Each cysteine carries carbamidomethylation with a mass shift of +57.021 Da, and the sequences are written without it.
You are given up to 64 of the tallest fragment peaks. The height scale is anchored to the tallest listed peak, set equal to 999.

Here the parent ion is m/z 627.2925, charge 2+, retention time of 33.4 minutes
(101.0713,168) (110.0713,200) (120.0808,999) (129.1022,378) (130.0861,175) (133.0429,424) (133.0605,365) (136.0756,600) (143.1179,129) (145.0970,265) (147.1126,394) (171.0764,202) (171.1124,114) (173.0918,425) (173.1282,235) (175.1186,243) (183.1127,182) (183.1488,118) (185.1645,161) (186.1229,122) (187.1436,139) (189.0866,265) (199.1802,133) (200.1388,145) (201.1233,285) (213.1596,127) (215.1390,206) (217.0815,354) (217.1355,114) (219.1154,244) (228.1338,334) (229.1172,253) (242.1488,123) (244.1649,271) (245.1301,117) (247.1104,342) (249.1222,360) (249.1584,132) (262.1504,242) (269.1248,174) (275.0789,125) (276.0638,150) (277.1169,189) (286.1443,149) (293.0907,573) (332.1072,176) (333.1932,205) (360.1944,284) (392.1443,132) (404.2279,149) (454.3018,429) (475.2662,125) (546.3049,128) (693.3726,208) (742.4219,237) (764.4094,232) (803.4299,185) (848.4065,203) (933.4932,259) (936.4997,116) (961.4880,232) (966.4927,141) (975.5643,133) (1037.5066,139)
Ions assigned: 147.1126: y1 +K | 333.1932: y2 +W | 404.2279: y3 +A | 475.2662: y4 +A | 546.3049: y5 +A | 693.3726: y6 +F | 764.4094: y7 +A | 1037.5066: y10 +DSA | 217.0815: b2 +TD | 332.1072: b3 +D | 129.1022: y1-H2O | 130.0861: y1-NH3 | 189.0866: a2 | 120.0808: imm. F
Sequences that fit:
1. TDDSAAFAAAWK [99%]
PTMs: none; Molecular formula: C56H80N14O19; Calculated monoisotopic mass: 1252.5724 Da; Mass error: -1.6 ppm; Intensity explained: 26%; Backbone bonds with an ion: 9 of 11; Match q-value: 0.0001; Observed mass: 1252.570 Da; Order not fixed by the main ion series: T1-D2, S4-A5

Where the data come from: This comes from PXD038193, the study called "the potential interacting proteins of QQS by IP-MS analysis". The sample derives from Arabidopsis thaliana. Enzyme used for proteolysis: trypsin. The measurements used LTQ as the mass spectrometer and HCD for fragmentation.